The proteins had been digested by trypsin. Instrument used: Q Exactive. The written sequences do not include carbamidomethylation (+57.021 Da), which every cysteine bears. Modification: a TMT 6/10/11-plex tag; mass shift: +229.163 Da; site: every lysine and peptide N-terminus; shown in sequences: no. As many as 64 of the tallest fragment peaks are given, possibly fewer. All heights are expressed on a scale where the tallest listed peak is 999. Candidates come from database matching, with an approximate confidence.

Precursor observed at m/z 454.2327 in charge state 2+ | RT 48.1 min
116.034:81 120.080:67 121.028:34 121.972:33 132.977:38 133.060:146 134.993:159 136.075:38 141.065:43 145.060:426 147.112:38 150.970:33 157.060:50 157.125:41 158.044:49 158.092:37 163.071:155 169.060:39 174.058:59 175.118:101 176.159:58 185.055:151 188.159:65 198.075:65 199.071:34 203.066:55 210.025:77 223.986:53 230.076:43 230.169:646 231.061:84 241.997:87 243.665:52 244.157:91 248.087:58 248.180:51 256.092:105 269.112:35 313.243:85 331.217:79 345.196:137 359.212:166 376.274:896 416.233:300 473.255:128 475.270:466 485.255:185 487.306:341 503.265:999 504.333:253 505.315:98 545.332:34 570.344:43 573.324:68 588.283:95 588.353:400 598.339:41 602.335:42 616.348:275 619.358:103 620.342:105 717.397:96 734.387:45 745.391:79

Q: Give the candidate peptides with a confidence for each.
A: EGSLEGS
Estimated probability: 90%

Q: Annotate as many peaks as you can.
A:
y2-H2O: 145.060
y2: 163.071
cleaved tag: 230.169
a1: 331.217
b1: 359.212
b2: 416.233
a3: 475.270
b3-H2O: 485.255
b3: 503.265
a4: 588.353
b4-H2O: 598.339
b4: 616.348
a5: 717.397
b5: 745.391

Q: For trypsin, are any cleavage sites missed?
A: None were missed.

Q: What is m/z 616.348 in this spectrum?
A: The ion b4 accounts for m/z 616.348: the first 4 residues (EGSL), charge 1+.